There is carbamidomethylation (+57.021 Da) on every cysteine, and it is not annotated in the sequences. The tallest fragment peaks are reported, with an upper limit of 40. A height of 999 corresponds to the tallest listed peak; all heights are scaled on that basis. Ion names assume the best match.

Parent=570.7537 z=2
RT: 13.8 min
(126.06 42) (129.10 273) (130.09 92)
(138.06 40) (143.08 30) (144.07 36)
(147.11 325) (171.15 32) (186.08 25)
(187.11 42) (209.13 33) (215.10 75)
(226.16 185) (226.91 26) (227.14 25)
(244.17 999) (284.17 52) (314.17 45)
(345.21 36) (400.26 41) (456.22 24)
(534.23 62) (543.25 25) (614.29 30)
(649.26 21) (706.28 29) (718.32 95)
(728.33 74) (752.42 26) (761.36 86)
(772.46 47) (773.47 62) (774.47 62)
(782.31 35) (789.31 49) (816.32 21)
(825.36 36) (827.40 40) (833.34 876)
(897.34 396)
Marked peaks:
ion	m/z
y1	147.11
y2	244.17
b6	782.31
b7	897.34
y1-H2O	129.10
y1-NH3	130.09
y2-H2O	226.16
y2-NH3	227.14
y4-H2O	456.22
b6-CH4SO	718.32
b7-CH4SO	833.34
internal-DRFD	534.23
First choice: TM(ox)DRFDDPK
Posterior probability: 0.65

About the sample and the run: The digesting enzyme was trypsin. Mass spectrometer Orbitrap Exploris 480, fragmentation HCD.